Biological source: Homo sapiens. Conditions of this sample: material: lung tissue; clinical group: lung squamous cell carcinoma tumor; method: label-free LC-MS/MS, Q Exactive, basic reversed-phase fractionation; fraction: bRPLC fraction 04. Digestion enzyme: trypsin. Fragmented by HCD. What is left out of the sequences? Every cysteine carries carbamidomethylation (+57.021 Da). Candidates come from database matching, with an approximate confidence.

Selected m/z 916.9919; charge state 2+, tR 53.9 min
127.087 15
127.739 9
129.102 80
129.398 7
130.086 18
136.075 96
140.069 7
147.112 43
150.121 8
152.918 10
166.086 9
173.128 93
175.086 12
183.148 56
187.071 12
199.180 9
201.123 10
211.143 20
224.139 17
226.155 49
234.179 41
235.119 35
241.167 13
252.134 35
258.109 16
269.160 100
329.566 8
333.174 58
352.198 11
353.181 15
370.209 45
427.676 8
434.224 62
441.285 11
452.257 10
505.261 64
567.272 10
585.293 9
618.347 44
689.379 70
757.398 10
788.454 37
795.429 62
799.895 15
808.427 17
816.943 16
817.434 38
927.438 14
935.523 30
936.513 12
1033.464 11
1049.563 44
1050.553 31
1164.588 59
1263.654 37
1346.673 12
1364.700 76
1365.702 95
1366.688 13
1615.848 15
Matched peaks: 147.112 is y1 +K; 333.174 is y3 +GE; 434.224 is y4 +T; 505.261 is y5 +A; 618.347 is y6 +L; 689.379 is y7 +A; 788.454 is y8 +V; 935.523 is y9 +F; 1049.563 is y10 +N; 1164.588 is y11 +D; 1263.654 is y12 +V; 1364.700 is y13 +T; 795.429 is y15++ +PK; 129.102 is y1-H2O; 130.086 is y1-NH3; 1365.702 is y13 isotope
Top candidate: [Carbamyl]-TVPKTVDNFVALATGEK (prob. 0.99)
Mods: carbamylation on the N-terminus
Theoretical neutral mass: 1831.9680 Da
Error: +0.7 ppm
Bond coverage: 13 of 16
From protein: Peptidyl-prolyl cis-trans isomerase B (PPIB, P23284)
Residues: 68-84
Species: Homo sapiens
Neutral mass: 1831.969 Da